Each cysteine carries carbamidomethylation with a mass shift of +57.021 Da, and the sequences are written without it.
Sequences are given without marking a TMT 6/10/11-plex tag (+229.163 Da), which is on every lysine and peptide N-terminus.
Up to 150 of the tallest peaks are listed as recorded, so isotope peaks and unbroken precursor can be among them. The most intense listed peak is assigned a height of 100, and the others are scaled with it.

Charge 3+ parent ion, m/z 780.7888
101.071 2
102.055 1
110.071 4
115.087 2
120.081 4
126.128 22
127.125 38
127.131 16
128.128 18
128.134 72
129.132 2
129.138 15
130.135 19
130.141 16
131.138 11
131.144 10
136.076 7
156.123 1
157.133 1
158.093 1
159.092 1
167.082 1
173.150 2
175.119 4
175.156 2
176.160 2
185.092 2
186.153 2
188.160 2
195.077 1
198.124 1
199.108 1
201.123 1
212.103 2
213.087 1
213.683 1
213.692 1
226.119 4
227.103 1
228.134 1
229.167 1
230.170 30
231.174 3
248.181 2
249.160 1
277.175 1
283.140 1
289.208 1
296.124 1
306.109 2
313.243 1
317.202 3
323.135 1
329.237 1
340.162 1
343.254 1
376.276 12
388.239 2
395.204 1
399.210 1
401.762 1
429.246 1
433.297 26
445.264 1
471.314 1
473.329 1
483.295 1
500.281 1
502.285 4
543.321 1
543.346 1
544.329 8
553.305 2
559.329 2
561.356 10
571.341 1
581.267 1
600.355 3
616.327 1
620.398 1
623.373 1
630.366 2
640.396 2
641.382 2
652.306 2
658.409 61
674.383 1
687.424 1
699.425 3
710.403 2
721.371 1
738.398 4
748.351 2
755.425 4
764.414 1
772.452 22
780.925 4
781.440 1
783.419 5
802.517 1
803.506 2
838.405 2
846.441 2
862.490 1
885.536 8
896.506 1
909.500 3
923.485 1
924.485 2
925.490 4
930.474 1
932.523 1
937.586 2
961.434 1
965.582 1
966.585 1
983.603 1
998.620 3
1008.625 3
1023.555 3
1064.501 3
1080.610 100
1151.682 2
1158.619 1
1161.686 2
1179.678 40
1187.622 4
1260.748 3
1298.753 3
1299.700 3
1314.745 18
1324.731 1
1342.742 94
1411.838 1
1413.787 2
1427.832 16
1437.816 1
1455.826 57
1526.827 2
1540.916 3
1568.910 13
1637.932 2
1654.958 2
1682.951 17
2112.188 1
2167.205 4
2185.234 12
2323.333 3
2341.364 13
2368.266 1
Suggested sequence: SAGKYDVYLINPQGK
Certainty: near certain
Modified residues: only the fixed ones
Precursor error: -0.5 ppm
Intensity explained: 82%
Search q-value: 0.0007
Protein: Methyl-CpG-binding protein 2 (MECP2, P51608)
Observed mass: 2339.345 Da
Order not fixed by the main ion series: none
Fragment assignments: 376.28 y1+, 433.30 y2+, 561.36 y3+, 658.41 y4+, 772.45 y5+, 885.54 y6+, 998.62 y7+, 1161.69 y8+, 1260.75 y9+, 317.20 b1+, 388.24 b2+, 445.26 b3+, 802.52 b4+, 401.76 b4++, 965.58 b5+, 483.30 b5++, 1080.61 b6+, 1179.68 b7+, 1342.74 b8+, 1455.83 b9+, 1568.91 b10+, 1682.95 b11+, 543.35 y3-H2O+, 544.33 y3-NH3+, 640.40 y4-H2O+, 641.38 y4-NH3+, 755.43 y5-NH3+, 1324.73 b8-H2O+, 1437.82 b9-H2O+, 289.21 a1+, 937.59 a5+, 1151.68 a7+, 1314.75 a8+, 1427.83 a9+, 1540.92 a10+, 1654.96 a11+, 198.12 int. PQ-CO, 212.10 int. NP, 226.12 int. PQ, 228.13 int. IN, 283.14 int. PQG, 340.16 int. NPQ, 101.07 Imm-Q, 136.08 Imm-Y, 230.17 intact tag, 126.13 reporter ion, 127.13 reporter ion, 127.13 reporter ion, 128.13 reporter ion, 128.13 reporter ion, 129.13 reporter ion, 129.14 reporter ion, 130.14 reporter ion, 130.14 reporter ion, 131.14 reporter ion, 131.14 reporter ion, 231.17 intact tag isotope

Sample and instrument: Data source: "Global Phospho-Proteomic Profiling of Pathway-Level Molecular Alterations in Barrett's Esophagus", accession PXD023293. Material from Homo sapiens was analysed. The proteins had been digested by trypsin. These spectra were measured on Q Exactive HF-X. These are deconvoluted peaks, so an ion of higher charge, the precursor included, can appear at its 1+ m/z.